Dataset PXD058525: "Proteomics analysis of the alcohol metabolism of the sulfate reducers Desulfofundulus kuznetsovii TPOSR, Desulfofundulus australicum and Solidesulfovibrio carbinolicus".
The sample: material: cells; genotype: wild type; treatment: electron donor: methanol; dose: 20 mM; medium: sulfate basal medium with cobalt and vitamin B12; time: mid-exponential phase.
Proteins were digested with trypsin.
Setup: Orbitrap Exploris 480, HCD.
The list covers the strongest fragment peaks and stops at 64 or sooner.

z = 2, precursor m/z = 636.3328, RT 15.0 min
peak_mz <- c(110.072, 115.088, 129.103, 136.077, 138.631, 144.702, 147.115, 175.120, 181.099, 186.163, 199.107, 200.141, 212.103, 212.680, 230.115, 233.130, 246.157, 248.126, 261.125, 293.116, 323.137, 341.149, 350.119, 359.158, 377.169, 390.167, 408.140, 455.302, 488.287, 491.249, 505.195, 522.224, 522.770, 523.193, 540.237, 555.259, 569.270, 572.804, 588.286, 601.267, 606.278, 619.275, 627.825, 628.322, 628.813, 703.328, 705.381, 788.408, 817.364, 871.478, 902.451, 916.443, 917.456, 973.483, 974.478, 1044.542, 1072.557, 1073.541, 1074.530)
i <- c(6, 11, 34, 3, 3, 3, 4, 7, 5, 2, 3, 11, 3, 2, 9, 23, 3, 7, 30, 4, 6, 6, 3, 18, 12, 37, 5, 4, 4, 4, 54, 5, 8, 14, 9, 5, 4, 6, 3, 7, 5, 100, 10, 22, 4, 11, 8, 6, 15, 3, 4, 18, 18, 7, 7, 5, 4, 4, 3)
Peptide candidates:
- NLKVNPDNMAR | 99%
Calculated mass: 1270.6452 Da; Share of listed intensity explained: 16%; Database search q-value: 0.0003; From protein: Adenylosuccinate lyase (C3Y92_19930, A0A4P6HRR1); Protein positions: 333-343
Identified fragments:
175.12	y1
200.14	a2
246.16	y2
455.30	b4
491.25	y4
522.77	y9²⁺
606.28	y5
627.83	parent-NH3²⁺
703.33	y6
817.36	y7
916.44	y8
1044.54	y9